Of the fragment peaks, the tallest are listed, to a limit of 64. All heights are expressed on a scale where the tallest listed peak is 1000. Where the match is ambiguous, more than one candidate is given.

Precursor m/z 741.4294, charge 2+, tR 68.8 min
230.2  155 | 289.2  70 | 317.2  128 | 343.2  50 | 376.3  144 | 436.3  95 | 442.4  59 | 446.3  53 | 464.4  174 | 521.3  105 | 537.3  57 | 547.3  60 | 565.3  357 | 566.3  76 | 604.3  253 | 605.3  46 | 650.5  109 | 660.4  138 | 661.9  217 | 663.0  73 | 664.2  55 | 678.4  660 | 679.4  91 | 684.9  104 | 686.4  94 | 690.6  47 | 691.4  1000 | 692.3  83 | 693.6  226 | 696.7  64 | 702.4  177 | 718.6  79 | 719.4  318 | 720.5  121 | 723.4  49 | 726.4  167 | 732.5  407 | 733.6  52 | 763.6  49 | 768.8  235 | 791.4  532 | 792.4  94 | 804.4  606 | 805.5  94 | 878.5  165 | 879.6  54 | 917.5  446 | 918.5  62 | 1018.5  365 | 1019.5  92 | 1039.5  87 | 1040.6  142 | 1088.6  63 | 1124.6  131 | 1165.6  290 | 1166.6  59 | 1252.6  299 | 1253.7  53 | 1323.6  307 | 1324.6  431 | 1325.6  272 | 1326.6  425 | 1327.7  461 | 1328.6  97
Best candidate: (tmt)-SFTLISC(nem)K(tmt) [secure, 99%]
Mods: a TMT 6/10/11-plex tag on the N-terminus, N-ethylmaleimide on C7 and a TMT 6/10/11-plex tag on K8; Chemical formula: C62[13C]8H114N12[15N]2O18S; Calculated monoisotopic mass: 1480.8365 Da; Intensity explained: 57%; Bond coverage: 7 of 7; Species: Mus musculus; Precursor neutral mass: 1480.844 Da; Stretches of unproven order: none
Assignments: 691.4 (y3); 678.4 (b4); 804.4 (y4); 791.4 (b5); 917.5 (y5); 732.5 (parent-H2O 2+); 1018.5 (y6); 565.3 (b3); 1165.6 (y7); 604.3 (y2); 464.4 (b2); 878.5 (b6); 376.3 (y1); 660.4 (b4-H2O); 317.2 (b1); 436.3 (a2); 792.4 (b5 isotope); 805.5 (y4 isotope); 1019.5 (y6 isotope); 679.4 (b4 isotope); 692.3 (y3 isotope); 566.3 (b3 isotope); 289.2 (a1); 1088.6 (b7-H2O); 918.5 (y5 isotope); 547.3 (b3-H2O); 1166.6 (y7 isotope); 537.3 (a3); 879.6 (b6 isotope); 446.3 (b2-H2O); 763.6 (a5); 605.3 (y2 isotope)

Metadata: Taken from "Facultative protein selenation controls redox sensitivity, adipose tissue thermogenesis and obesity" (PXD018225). Taxonomy: Mus musculus. The peptides result from digestion with trypsin. MS instrument: LTQ Orbitrap Velos | fragmentation: CID. Low-resolution MS/MS; allow 0.5 m/z on fragment masses.